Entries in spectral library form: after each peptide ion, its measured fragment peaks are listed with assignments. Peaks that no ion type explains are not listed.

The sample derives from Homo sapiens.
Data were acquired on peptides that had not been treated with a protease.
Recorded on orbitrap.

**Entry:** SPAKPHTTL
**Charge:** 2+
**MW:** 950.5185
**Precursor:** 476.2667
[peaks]
70.066 (I=734)[imm. P] 74.061 (I=165)[imm. T] 84.081 (I=176)[imm. K-NH3]
86.097 (I=166)[imm. L/I] 110.072 (I=103)[imm. H] 132.102 (I=116)[y1+]
141.102 (I=73)[internal PA-CO] 157.097 (I=991)[a2+] 169.097 (I=89)[internal PA]
175.107 (I=80)[internal TT-CO] 185.092 (I=661)[b2+] 200.138 (I=91)[internal AK]
203.103 (I=218)[internal TT] 233.149 (I=349)[y2+] 235.119 (I=402)[internal PH]
238.118 (I=169)[b3-H2O+] 256.128 (I=199)[b3+] 297.192 (I=80)[internal PAK]
309.671 (I=72)[b6++] 336.167 (I=85)[internal PHT] 384.224 (I=111)[b4+]
434.250 (I=78)[internal AKPH] 453.246 (I=102)[y4-H2O+] 471.255 (I=102)[y4+]
550.297 (I=310)[y5-H2O+] 568.308 (I=528)[y5+] 618.335 (I=338)[b6+]
632.352 (I=302)[internal PAKPHT] 696.399 (I=213)[y6+] 701.373 (I=179)[b7-H2O+]
719.378 (I=334)[b7+] 749.426 (I=130)[y7-H2O+] 767.439 (I=326)[y7+]
802.419 (I=638)[b8-H2O+] 820.430 (I=205)[b8+] 846.479 (I=539)[y8-H2O+]
864.485 (I=999)[y8+]
Confidence: high, 99%

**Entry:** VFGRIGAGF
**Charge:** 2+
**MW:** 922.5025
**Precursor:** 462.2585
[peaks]
72.081 (I=649)[imm. V] 86.097 (I=157)[imm. L/I] 120.081 (I=996)[imm. F]
166.086 (I=999)[y1+] 219.149 (I=146)[a2+] 223.107 (I=69)[y2+]
299.170 (I=17)[internal IGAG] 673.409 (I=19)[a7+] 677.371 (I=382)[y7+]
701.410 (I=14)[b7+] 824.441 (I=214)[y8+]
Confidence: fairly high, 95%

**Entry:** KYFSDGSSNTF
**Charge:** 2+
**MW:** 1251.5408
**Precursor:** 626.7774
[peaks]
87.056 (I=165)[imm. N] 101.107 (I=69)[a1+] 120.081 (I=999)[imm. F]
136.075 (I=149)[imm. Y] 166.086 (I=868)[y1+] 202.080 (I=53)[internal SN]
249.124 (I=137)[y2-H2O+] 267.133 (I=354)[y2+] 274.154 (I=59)[b2-H2O+]
275.135 (I=56)[b2-NH3+] 292.166 (I=107)[b2+] 346.138 (I=78)[internal GSSN]
364.152 (I=114)[y3-NH3+] 421.224 (I=108)[b3-H2O+] 439.235 (I=111)[b3+]
641.297 (I=217)[b5+] 698.314 (I=161)[b6+] 767.340 (I=92)[b7-H2O+]
785.345 (I=246)[b7+] 796.301 (I=75)[y8-H2O+] 872.373 (I=128)[b8+]
968.400 (I=90)[b9-H2O+] 969.386 (I=91)[b9-NH3+] 986.408 (I=604)[b9+]
Confidence: high, 99%